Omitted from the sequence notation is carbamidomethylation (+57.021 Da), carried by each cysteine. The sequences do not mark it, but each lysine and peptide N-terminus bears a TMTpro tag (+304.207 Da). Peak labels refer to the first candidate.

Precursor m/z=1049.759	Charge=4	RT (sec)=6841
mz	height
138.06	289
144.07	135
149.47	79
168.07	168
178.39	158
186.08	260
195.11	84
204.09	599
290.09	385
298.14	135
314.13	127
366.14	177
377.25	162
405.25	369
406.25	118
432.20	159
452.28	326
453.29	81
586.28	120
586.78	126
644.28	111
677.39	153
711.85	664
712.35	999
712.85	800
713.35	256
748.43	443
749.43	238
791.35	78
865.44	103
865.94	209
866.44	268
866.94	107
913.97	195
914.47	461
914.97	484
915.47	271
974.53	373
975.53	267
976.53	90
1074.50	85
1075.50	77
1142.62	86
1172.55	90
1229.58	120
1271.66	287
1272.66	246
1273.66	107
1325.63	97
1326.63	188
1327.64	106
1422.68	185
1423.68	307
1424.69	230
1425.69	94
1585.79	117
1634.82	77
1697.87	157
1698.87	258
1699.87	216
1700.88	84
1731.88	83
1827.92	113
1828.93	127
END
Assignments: no ion series assigned
Sequence: no confident match
Measured neutral mass: 4195.007 Da

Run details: The biological source of the sample is Mus musculus. Conditions of this sample: strain: Collaborative Cross strains (mixed in multiplex); material: kidney; treatment: fasted 6 hours; extract: Fe-NTA phosphopeptide enrichment; multiplexed samples: male and female mice of 58 Collaborative Cross strains plus pooled reference. For digestion, Lys-C was used. Fragmented by HCD. Fragment tolerance: 0.5 m/z.